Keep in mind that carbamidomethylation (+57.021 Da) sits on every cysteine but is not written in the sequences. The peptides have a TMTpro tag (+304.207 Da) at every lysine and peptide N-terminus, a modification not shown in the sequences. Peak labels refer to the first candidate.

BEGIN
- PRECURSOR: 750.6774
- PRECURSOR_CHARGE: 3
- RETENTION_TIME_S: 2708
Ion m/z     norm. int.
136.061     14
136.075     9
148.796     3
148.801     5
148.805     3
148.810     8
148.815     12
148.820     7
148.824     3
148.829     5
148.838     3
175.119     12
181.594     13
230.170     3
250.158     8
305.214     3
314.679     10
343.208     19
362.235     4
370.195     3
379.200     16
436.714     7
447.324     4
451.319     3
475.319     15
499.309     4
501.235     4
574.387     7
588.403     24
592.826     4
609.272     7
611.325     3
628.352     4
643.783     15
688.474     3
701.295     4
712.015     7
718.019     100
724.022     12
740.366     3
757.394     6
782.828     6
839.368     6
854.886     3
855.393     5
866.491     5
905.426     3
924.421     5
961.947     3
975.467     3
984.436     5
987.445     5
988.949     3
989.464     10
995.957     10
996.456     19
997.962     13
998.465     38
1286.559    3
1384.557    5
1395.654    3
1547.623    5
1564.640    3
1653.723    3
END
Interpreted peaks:
175.119  y1 +R
343.208  y3 +PA
499.309  y4 +R
250.158  y4^2+
628.352  y5 +E
314.679  y5^2+
757.394  y6 +E
379.200  y6^2+
436.714  y7^2+ +D
501.235  y8^2+ +E
609.272  y10^2+ +SE
362.235  b1 +G
475.319  b2 +L
588.403  b3 +L
866.491  b5 +YD
611.325  y5-NH3
740.366  y6-NH3
370.195  y6-H2O^2+
855.393  y7-NH3
984.436  y8-NH3
1286.559  y11-H3PO4
643.783  y11-H3PO4^2+
701.295  y12-H3PO4^2+
1564.640  y13-H3PO4
782.828  y13-H3PO4^2+
839.368  y14-H3PO4^2+
1395.654  b10-H3PO4
905.426  b13-H3PO4^2+
989.464  b15-H3PO4^2+
447.324  a2
718.019  prec-H3PO4^3+
136.075  Imm-Y
305.214  whole tag
Candidates, best first:
1. GLLYDS(ph)SEEDEERPAR	95%
PTMs: phosphorylation on S6
Molecular formula: C85[13C]7H146N23[15N]2O38P
Mass error: -3.1 ppm
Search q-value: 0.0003
Residues whose order the peaks leave open: Y4-D5, S7-E8, P14-A15

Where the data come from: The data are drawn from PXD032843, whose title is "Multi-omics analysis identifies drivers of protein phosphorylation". Source species: Mus musculus. Recorded for this sample: strain: Collaborative Cross strains (mixed in multiplex); material: heart; treatment: fasted 6 hours; extract: Fe-NTA phosphopeptide enrichment; multiplexed samples: male and female mice of 58 Collaborative Cross strains plus pooled reference. Proteolysis: trypsin. MS2 fragmentation method: HCD.